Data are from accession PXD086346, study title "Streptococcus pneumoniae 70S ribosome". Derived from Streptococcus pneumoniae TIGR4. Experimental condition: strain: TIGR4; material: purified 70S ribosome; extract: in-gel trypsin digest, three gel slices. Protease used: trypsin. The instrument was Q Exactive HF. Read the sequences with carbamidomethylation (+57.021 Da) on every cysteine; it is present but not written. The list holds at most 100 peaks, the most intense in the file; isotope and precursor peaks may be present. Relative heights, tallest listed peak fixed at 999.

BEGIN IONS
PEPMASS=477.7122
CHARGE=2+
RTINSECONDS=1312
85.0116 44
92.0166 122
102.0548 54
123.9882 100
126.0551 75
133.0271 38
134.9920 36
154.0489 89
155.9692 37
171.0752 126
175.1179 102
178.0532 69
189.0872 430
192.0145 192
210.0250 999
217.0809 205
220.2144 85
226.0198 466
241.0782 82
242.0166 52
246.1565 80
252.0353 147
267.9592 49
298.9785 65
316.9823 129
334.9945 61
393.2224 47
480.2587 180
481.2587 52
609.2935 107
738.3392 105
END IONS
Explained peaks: 102.0548 = imm(E); 175.1179 = y1+; 189.0872 = a2+; 217.0809 = b2+; 246.1565 = y2+; 393.2224 = y3+; 480.2587 = y4+; 481.2587 = y4+ M+1; 609.2935 = y5+; 738.3392 = y6+
Peptide matches:
- SEEESFAR (prob. 0.99)
Cleavages seen: 6 of 7
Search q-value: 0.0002
Neutral mass: 953.410 Da
Residues the ladder does not order: S1-E2